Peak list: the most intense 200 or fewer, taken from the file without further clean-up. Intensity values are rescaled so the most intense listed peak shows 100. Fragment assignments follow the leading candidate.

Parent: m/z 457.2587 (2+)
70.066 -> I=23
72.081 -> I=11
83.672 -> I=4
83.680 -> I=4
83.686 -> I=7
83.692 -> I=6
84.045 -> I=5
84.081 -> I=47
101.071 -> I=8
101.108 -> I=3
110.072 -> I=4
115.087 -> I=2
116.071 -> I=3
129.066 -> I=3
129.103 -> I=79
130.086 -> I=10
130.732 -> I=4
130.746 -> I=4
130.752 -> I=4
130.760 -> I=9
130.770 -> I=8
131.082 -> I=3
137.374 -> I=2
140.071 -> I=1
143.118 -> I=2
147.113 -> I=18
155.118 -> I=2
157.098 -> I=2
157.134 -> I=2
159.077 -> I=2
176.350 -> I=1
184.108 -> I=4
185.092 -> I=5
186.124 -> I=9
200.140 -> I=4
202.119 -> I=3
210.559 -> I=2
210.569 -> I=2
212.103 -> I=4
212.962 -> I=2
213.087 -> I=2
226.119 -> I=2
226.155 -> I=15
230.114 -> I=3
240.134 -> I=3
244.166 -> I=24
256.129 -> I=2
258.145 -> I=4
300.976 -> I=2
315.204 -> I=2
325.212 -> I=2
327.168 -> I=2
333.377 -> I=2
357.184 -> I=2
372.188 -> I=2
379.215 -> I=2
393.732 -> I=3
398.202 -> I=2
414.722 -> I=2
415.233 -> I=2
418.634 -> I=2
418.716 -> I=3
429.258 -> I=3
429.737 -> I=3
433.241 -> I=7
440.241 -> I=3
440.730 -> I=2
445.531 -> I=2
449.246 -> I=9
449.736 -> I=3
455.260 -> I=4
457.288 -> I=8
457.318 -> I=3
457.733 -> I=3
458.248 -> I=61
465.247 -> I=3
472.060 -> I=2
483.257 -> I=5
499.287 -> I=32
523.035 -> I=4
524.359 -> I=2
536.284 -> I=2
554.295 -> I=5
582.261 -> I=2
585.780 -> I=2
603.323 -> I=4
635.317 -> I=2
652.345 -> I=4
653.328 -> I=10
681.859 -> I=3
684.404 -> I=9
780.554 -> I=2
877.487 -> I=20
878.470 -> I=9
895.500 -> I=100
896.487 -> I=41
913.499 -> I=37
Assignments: 147.113 = y_1, 244.166 = y_2, 315.204 = y_3, 499.287 = y_5, 684.404 = y_7, 230.114 = b_2, 415.233 = b_4, 129.103 = y_1-H2O, 130.086 = y_1-NH3, 226.155 = y_2-H2O, 212.103 = b_2-H2O, 213.087 = b_2-NH3, 398.202 = b_4-NH3, 652.345 = b_7-H2O, 653.328 = b_7-NH3, 327.168 = b_7-NH3^2+, 101.071 = a_1, 202.119 = a_2, 256.129 = internal PSA, 70.066 = immonium P, 84.045 = immonium Q-NH3, 84.081 = immonium K-NH3, 101.108 = immonium K
First choice: QTGKPSAPK (0.99)
Modified residues: none | Precursor mass error: -0.0 ppm | Intensity explained: 38% | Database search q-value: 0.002 | Source protein: Proline-, glutamic acid- and leucine-rich protein 1 (PELP1, Q8IZL8) | Position in protein: 487-495 | Protein's organism: Homo sapiens | Observed mass: 912.503 Da | Residues the ladder does not order: Q1-T2, G3-K4, P5-S6

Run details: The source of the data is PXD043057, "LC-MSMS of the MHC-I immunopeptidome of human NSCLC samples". Taxon: Homo sapiens. Conditions of this sample: material: lung tumor tissue; clinical group: non-small cell lung carcinoma; extract: MHC class I immunoprecipitation (W6/32), eluted peptides. There was no protease digestion in this experiment. Source instrument: orbitrap.